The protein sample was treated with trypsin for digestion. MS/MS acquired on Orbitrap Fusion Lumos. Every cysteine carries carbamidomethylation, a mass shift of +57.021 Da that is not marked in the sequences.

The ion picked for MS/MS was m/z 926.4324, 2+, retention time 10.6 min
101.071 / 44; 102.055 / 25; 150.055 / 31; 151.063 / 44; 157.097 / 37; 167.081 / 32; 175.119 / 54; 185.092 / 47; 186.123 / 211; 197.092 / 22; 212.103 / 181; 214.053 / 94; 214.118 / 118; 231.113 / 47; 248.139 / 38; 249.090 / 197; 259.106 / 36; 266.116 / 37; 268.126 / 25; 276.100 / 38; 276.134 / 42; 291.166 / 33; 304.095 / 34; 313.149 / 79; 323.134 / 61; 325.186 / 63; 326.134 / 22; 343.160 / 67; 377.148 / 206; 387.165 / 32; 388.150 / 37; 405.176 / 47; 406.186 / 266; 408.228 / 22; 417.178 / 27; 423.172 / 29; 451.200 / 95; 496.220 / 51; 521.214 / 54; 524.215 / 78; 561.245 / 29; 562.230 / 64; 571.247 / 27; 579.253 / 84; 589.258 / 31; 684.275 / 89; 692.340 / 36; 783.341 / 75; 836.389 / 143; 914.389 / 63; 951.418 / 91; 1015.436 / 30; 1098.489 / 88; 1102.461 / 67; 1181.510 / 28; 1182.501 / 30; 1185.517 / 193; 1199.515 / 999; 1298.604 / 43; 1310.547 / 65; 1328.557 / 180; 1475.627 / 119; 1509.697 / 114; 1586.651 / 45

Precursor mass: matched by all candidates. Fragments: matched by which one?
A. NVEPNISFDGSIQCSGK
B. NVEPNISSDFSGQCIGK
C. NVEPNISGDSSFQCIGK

Best fit: A

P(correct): 0.99
Peak annotations: 291.17 is y_3 | 451.20 is y_4 | 579.25 is y_5 | 692.34 is y_6 | 836.39 is y_8 | 951.42 is y_9 | 1098.49 is y_10 | 1185.52 is y_11 | 1298.60 is y_12 | 1509.70 is y_14 | 214.12 is b_2 | 343.16 is b_3 | 561.25 is y_5-H2O | 562.23 is y_5-NH3 | 197.09 is b_2-NH3 | 326.13 is b_3-NH3 | 186.12 is a_2 | 325.19 is int PNI | 101.07 is imm. Q | 102.06 is imm. E